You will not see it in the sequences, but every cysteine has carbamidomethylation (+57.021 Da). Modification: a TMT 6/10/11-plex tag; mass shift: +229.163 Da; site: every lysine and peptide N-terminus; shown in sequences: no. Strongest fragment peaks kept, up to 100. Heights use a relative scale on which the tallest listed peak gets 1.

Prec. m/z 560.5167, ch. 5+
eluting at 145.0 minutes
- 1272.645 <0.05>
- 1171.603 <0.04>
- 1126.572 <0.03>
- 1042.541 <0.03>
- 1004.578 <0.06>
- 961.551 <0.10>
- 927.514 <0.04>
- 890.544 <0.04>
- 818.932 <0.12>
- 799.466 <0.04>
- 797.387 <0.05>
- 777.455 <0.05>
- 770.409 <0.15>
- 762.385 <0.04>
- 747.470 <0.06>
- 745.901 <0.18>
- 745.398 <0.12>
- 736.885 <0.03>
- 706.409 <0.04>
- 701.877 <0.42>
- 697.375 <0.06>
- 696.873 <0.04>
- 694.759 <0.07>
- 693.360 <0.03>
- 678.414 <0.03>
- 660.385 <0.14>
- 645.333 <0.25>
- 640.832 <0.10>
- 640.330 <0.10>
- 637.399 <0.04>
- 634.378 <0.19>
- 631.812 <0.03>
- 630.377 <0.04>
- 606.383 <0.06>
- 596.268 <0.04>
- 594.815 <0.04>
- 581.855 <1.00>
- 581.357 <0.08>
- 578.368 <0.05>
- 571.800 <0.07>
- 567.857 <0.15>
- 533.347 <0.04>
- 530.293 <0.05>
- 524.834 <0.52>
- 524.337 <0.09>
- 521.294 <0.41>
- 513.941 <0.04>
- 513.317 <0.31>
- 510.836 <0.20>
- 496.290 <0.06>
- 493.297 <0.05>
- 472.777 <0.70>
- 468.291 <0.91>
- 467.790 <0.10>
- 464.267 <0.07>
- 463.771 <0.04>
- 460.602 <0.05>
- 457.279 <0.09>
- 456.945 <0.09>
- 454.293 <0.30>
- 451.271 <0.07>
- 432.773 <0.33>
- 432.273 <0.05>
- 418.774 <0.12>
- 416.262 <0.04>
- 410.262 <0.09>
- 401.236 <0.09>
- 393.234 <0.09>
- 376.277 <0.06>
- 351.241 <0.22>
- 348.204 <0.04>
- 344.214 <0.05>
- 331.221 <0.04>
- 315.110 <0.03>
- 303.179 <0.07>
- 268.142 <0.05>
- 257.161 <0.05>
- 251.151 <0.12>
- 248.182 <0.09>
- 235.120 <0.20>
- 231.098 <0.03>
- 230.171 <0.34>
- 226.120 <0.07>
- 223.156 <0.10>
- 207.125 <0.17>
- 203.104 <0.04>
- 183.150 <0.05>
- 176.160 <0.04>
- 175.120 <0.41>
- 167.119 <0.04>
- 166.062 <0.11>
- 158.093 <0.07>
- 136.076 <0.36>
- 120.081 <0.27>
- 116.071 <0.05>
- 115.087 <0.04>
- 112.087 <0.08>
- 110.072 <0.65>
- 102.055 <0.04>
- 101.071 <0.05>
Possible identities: {"GGKYAINPHLTEDQRFPQLR": "99%"}
Monoisotopic mass: 2797.5393 Da
Mass error: +2.8 ppm
Bonds covered: 16 of 19
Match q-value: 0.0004
From protein: RNA-binding protein NOB1 (Nob1, Q8BW10)
Protein positions: 322-341
Measured neutral mass: 2797.547 Da
Stretches of unproven order: G1-G2, Q14-R15, Q18-L19
Marked peaks:
* 101.071 = immonium Q
* 102.055 = immonium E
* 110.072 = immonium H
* 112.087 = immonium R-NH3
* 120.081 = immonium F
* 136.076 = immonium Y
* 158.093 = y1-NH3+
* 175.120 = y1+
* 203.104 = internal TE-CO
* 207.125 = internal PH-CO
* 223.156 = internal HL-CO
* 226.120 = internal PQ
* 230.171 = whole tag
* 231.098 = internal TE
* 235.120 = internal PH
* 251.151 = internal HL
* 257.161 = y4++
* 344.214 = b2+
* 348.204 = internal PHL
* 351.241 = b3++
* 416.262 = y3+
* 432.773 = b4++
* 464.267 = y7-NH3++
* 468.291 = b5++
* 472.777 = y7++
* 496.290 = y4-NH3+
* 513.317 = y4+
* 513.941 = y12+++
* 524.834 = b6++
* 530.293 = y8++
* 581.855 = b7++
* 594.815 = y9++
* 630.377 = b8++
* 645.333 = y10++
* 660.385 = y5+
* 693.360 = y11-NH3++
* 701.877 = y11++
* 770.409 = y12++
* 799.466 = y6-NH3+
* 818.932 = y13++
* 927.514 = y7-NH3+
* 1042.541 = y8-NH3+
* 1272.645 = y10-NH3+

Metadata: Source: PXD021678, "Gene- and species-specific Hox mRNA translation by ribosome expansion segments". The sample material stems from Mus musculus. Recorded for this sample: strain: C3H/10T1/2; material: cell lysate; extract: 4xS1m aptamer RNA pulldown, RNase A eluate. Enzyme used for proteolysis: trypsin. Measured on LTQ Orbitrap Elite (HCD).